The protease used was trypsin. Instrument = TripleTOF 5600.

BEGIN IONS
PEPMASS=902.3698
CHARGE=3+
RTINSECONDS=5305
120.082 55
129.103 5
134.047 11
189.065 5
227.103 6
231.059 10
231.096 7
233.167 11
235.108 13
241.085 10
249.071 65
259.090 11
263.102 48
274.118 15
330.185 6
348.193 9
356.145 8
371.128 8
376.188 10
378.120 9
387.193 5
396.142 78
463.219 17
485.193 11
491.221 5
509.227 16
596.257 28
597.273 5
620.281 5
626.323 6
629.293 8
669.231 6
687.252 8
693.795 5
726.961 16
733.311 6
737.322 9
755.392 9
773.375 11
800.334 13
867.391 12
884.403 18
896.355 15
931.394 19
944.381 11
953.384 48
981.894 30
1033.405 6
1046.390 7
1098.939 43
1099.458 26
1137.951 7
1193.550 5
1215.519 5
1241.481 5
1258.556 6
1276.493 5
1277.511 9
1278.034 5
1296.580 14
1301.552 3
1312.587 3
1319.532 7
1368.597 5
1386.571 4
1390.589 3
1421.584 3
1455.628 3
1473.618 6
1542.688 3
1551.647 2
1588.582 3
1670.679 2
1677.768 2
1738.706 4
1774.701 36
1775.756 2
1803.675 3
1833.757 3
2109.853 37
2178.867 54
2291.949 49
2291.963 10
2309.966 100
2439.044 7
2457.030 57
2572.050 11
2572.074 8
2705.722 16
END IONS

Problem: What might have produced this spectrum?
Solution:
1. EEEKKEEPEEESDGEMGFSLFDD, confident

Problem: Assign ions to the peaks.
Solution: 2309.966 is b20, 396.142 is y3, 249.071 is y2, 2457.030 is b21, 120.082 is imm(F), 2178.867 is b19-H2O, 2291.949 is b20-H2O, 953.384 is b16(2+), 263.102 is FD internal, 1098.939 is b19(2+), 2109.853 is b18, 1774.701 is b15, 981.894 is b17(2+), 596.257 is y5, 1099.458 is y10-H2O, 931.394 is y8, 884.403 is b7-H2O, 463.219 is SLFD internal, 509.227 is y4, 896.355 is prec-H2O(3+), 235.108 is FS internal, 800.334 is y7, 773.375 is b6, 2572.050 is b22, 134.047 is y1, 944.381 is b16-H2O(2+), 259.090 is b2, 376.188 is LFD internal, 231.059 is y2-H2O, 241.085 is b2-H2O, 1277.511 is b22-H2O(2+), 348.193 is FSL internal, 737.322 is b12(2+), 356.145 is EEP internal, 687.252 is PEEESD internal, 231.096 is a2, 1319.532 is y12, 2439.044 is b21-H2O, 227.103 is EP internal, 626.323 is b5-H2O, 1473.618 is b12, 693.795 is b11(2+), 1368.597 is b11-H2O, 387.193 is b6(2+), 491.221 is y4-H2O, 620.281 is b10-H2O(2+), 1278.034 is b22-NH3(2+), 1386.571 is b11, 1803.675 is y16, 1455.628 is b12-H2O